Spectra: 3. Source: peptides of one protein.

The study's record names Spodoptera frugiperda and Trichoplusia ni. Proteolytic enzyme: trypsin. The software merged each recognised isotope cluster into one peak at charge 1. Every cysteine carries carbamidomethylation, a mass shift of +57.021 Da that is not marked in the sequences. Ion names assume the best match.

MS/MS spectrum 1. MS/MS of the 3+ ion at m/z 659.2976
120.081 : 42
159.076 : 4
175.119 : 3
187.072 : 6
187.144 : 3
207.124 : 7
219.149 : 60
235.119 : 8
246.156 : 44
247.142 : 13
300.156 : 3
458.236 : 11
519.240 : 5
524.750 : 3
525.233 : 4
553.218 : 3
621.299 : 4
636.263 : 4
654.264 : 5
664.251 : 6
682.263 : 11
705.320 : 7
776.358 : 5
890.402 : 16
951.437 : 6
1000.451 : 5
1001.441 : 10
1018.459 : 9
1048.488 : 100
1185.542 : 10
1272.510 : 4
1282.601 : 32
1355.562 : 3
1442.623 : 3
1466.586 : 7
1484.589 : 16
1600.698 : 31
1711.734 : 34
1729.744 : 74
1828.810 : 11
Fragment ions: y1 +R at 175.119 | y2 +A at 246.156 | y4 +PD at 458.236 | y5 +Y at 621.299 | y8 +GCL at 951.437 | y9 +P at 1048.488 | y9^2+ at 524.750 | y10 +H at 1185.542 | y11 +P at 1282.601 | y12 +C at 1442.623 | y14 +GT at 1600.698 | y15 +E at 1729.744 | y16 +V at 1828.810 | b2 +FV at 247.142 | y15-H2O at 1711.734 | a2 at 219.149 | internal-GT at 159.076 | internal-EG at 187.072 | internal-PH-CO at 207.124 | internal-PH at 235.119 | imm(F) at 120.081
Possible peptides:
1. FVEGTCPHPGCLYPDAR: 99%

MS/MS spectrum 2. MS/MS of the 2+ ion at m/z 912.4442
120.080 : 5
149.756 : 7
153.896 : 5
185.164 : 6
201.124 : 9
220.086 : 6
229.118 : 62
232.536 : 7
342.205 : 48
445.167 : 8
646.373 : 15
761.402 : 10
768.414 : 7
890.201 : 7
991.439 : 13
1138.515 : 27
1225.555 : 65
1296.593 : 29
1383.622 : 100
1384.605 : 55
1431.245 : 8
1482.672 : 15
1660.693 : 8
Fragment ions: y6 at 646.373 | y7 +D at 761.402 | y9 +DD at 991.439 | y10 +F at 1138.515 | y11 +S at 1225.555 | y12 +A at 1296.593 | y13 +S at 1383.622 | y14 +V at 1482.672 | b2 +VE at 229.118 | b3 +L at 342.205 | a2 at 201.124 | imm(F) at 120.080
Possible peptides:
1. VELVSASFDDDVFAGPR: 99%

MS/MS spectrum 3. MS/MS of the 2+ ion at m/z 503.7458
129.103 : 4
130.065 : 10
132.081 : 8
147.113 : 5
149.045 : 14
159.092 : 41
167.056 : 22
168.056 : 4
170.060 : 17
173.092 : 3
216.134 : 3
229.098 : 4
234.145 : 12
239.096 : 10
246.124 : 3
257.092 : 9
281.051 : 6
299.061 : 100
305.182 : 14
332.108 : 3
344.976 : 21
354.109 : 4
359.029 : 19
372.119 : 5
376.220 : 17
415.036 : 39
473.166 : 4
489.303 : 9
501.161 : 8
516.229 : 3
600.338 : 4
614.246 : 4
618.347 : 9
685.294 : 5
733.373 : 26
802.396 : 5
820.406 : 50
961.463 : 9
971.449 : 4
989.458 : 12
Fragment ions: y1 +K at 147.113 | y2 +S at 234.145 | y3 +A at 305.182 | y4 +A at 376.220 | y5 +L at 489.303 | y6 +E at 618.347 | y7 +D at 733.373 | y8 +S at 820.406 | y1-H2O at 129.103 | y2-H2O at 216.134 | y6-H2O at 600.338 | y8-H2O at 802.396 | a2 at 246.124 | internal-SDE at 332.108 | imm(W) at 159.092
Possible peptides:
1. WSDELAASK: 99%

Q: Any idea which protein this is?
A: Methionine--tRNA ligase, cytoplasmic (LOC113507470, A0A7E5X122, Trichoplusia ni).

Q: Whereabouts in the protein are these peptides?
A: VELVSASFDDDVFAGPR (26-42), WSDELAASK (165-173), FVEGTCPHPGCLYPDAR (395-411).

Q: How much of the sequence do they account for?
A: The sequence coverage is 43 of 732 residues, equal to 6%.